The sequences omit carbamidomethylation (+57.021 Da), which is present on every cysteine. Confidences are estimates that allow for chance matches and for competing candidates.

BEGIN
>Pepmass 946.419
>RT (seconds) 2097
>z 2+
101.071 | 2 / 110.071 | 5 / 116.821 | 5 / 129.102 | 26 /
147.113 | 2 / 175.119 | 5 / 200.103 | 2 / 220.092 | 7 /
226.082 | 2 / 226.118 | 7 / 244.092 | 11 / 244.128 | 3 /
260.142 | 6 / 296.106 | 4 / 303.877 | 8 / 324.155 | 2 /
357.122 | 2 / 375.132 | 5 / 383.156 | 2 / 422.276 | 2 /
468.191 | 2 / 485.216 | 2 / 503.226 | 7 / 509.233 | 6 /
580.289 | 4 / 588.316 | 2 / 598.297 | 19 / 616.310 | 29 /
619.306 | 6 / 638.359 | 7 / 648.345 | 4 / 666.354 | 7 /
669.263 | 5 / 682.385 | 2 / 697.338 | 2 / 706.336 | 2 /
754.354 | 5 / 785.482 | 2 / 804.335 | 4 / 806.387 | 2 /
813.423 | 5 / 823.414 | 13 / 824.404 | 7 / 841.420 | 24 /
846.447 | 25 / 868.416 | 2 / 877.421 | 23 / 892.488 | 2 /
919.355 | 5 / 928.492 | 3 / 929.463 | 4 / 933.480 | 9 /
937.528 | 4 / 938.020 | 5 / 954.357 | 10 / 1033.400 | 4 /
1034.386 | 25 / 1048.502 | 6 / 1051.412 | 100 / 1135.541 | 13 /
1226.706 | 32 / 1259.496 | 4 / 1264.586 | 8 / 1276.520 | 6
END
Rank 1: ENMKLPQPPEGQCYSN (99%)
Mods: only the fixed ones
Calculated monoisotopic mass: 1890.8240 Da
Explained intensity: 54%
Cleavages seen: 8 of 15
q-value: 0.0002
Protein match: Ubiquitin-conjugating enzyme E2 variant 1 (UBE2V1, Q13404)
Species: Homo sapiens
Measured neutral mass: 1890.823 Da
Peak annotations: Q immonium = 101.071, y2 = 220.092, b2-H2O = 226.082, PQ internal = 226.118, b2 = 244.092, MK internal = 260.142, PPE internal = 324.155, b3-H2O = 357.122, b3 = 375.132, y3 = 383.156, b4-H2O = 485.216, b4 = 503.226, PPEGQ internal = 509.233, a5 = 588.316, b5-H2O = 598.297, b5 = 616.310, PPEGQC internal = 669.263, a7 = 813.423, b7-H2O = 823.414, b7 = 841.420, y8 = 954.357, y9-H2O = 1033.400, y9-NH3 = 1034.386, y9 = 1051.412, y11-NH3 = 1259.496, y11 = 1276.520

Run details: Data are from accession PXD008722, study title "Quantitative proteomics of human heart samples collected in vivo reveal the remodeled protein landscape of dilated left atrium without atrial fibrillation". Sample origin: Homo sapiens. The sample: material: right atrium biopsy; clinical group: mitral valve regurgitation; fraction: 3. The proteins had been digested by trypsin. Instrument used: Q Exactive. Fragmentation used: HCD.